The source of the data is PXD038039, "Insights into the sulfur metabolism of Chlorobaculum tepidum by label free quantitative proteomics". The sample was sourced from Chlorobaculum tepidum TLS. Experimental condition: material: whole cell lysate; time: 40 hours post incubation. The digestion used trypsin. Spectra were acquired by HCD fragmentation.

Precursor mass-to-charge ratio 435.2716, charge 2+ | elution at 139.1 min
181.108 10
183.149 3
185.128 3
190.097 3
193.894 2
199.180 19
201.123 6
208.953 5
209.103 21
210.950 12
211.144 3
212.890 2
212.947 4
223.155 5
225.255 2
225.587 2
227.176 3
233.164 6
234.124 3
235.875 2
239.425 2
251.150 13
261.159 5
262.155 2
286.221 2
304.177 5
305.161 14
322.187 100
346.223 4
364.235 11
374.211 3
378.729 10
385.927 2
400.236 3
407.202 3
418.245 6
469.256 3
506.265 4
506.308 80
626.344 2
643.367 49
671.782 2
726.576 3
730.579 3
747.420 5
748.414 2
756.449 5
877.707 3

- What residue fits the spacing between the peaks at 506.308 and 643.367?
  That is a gap of 137.059, so it matches histidine (H) (residue mass 137.059).

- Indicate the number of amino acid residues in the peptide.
  7 residues long.

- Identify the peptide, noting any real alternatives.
  LLHALFR, fairly high, 90%

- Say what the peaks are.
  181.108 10 int(HA-CO)
183.149 3 unknown
185.128 3 int(AL)
190.097 3 unknown
193.894 2 unknown
199.180 19 a(2)
201.123 6 unknown
208.953 5 unknown
209.103 21 int(HA)
210.950 12 unknown
211.144 3 unknown
212.890 2 unknown
212.947 4 unknown
223.155 5 int(LH-CO)
225.255 2 unknown
225.587 2 unknown
227.176 3 b(2)
233.164 6 int(LF-CO)
234.124 3 unknown
235.875 2 unknown
239.425 2 unknown
251.150 13 int(LH)
261.159 5 int(LF)
262.155 2 unknown
286.221 2 unknown
304.177 5 y(2)-H2O
305.161 14 y(2)-NH3
322.187 100 y(2)
346.223 4 b(3)-H2O
364.235 11 b(3)
374.211 3 unknown
378.729 10 y(6)++
385.927 2 unknown
400.236 3 unknown
407.202 3 unknown
418.245 6 y(3)-NH3
469.256 3 int(HALF)
506.265 4 unknown
506.308 80 y(4)
626.344 2 y(5)-NH3
643.367 49 y(5)
671.782 2 unknown
726.576 3 unknown
730.579 3 unknown
747.420 5 unknown
748.414 2 unknown
756.449 5 y(6)
877.707 3 unknown